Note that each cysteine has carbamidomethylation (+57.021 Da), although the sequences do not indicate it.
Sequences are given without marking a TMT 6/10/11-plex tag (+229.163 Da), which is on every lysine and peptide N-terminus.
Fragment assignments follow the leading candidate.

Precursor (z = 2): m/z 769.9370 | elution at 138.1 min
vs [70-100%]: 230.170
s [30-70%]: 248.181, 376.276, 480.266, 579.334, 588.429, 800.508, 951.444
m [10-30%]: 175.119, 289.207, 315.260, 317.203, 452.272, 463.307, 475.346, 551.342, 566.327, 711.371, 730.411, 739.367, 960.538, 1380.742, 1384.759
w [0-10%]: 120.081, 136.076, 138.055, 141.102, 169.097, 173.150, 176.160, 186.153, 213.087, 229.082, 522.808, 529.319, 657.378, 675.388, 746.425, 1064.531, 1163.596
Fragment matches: 376.276 y1 +K | 475.346 y2 +V | 588.429 y3 +L | 800.508 y5 +PD | 960.538 y6 +C | 317.203 b1 +S | 480.266 b2 +Y | 579.334 b3 +V | 739.367 b4 +C | 951.444 b6 +PD | 1064.531 b7 +L | 1163.596 b8 +V | 289.207 a1 | 452.272 a2 | 551.342 a3 | 711.371 a4 | 213.087 int PD | 136.076 immonium Y | 230.170 tag ion
Rank 1: SYVCPDLVK
P(correct): 99%
Bonds covered: 7 of 8
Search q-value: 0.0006
Organism: Homo sapiens
Order taken from the database: P5-D6

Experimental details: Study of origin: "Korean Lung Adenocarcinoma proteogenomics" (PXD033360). Taxonomy: Homo sapiens. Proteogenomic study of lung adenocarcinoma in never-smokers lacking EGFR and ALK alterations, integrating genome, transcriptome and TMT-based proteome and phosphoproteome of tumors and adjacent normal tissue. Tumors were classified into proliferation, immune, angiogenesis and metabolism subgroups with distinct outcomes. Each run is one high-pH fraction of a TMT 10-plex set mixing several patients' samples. Sample details: material: lung tissue; clinical group: never-smoker lung adenocarcinoma without EGFR or ALK alteration; extract: tryptic peptides, high-pH reversed-phase fraction, global proteome; fraction: 1. The peptides result from digestion with trypsin. Peptides were fragmented with HCD and the spectra were recorded on Q Exactive.